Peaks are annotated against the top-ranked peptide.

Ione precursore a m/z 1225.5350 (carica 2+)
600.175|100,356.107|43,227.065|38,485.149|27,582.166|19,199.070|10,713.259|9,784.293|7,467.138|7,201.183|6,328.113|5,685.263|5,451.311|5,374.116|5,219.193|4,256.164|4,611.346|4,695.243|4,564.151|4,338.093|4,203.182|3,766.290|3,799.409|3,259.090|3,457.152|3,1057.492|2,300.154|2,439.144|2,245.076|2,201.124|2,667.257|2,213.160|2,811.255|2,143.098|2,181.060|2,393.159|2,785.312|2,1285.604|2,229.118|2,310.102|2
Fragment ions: 201.124 is internal DI-CO; 213.160 is internal LV; 227.065 is b2-H3PO4; 229.118 is internal DI; 245.076 is internal DE; 256.164 is internal IAA; 259.090 is internal EE; 300.154 is internal DIA; 356.107 is b3-H3PO4; 374.116 is internal DEE; 451.311 is y1; 485.149 is b4-H3PO4; 600.175 is b5-H3PO4; 611.346 is y2; 713.259 is b6-H3PO4; 784.293 is b7-H3PO4; 799.409 is y4; 811.255 is b6; 1057.492 is y7; 1285.604 is y9
Interpretation: [Acetyl]-S[Phospho]DEEDIAALVIDNGSGMC[Carbamidomethyl]K[iTRAQ8plex], probability 0.99
Modified residues: acetylation on the N-terminus, phosphorylation on S1, carbamidomethylation on C18 and an iTRAQ 8-plex tag on K19
Calculated mass: 2449.0697 Da
Precursor mass error: -5.8 ppm
Backbone bonds with an ion: 6 of 18
Measured neutral mass: 2449.055 Da
Order not shown by the fragments: S1-I6, A7-V10, I11-D12, N13-S15, G16-M17

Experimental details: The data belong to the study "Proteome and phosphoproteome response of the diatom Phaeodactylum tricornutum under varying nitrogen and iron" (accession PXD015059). The specimen is from Phaeodactylum tricornutum. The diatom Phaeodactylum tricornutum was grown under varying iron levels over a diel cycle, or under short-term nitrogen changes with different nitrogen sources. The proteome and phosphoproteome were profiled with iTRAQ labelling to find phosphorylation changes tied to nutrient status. Digestion: trypsin. Note that the instrument was LTQ Orbitrap Velos.